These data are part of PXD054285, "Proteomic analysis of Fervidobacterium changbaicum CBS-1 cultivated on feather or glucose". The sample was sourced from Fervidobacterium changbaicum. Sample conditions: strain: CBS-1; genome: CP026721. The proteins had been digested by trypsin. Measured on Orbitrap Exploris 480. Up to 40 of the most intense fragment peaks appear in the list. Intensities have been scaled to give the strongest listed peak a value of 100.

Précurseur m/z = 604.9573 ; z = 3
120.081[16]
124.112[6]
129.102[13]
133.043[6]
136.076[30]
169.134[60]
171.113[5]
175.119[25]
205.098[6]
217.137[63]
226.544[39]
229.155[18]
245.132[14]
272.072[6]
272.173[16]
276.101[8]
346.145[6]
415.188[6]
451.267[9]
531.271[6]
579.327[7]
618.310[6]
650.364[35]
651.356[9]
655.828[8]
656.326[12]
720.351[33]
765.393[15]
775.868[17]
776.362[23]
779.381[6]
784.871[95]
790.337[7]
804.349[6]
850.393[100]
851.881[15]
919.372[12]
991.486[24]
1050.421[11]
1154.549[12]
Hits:
1. IMEERYPEDAQYIR (0.99)
Calculated mass: 1811.8512 Da
Error: -0.6 ppm
Explained intensity: 64%
Bonds covered: 11 of 13
Source protein: HAD family phosphatase (CBS1_08855, A0ABX5QUK2)
Residues: 67-80
Neutral mass: 1811.850 Da
Order not shown by the fragments: P7-E8, Y12-I13
Matched peaks: 175.119 (y1), 451.267 (y3), 579.327 (y4), 650.364 (y5), 765.393 (y6), 991.486 (y8), 1154.549 (y9), 655.828 (y10^2), 720.351 (y11^2), 784.871 (y12^2), 850.393 (y13^2), 245.132 (b2), 775.868 (y12-18^2), 776.362 (y12-17^2), 217.137 (a2), 136.076 (Y immonium), 656.326 (y10^2 isotope)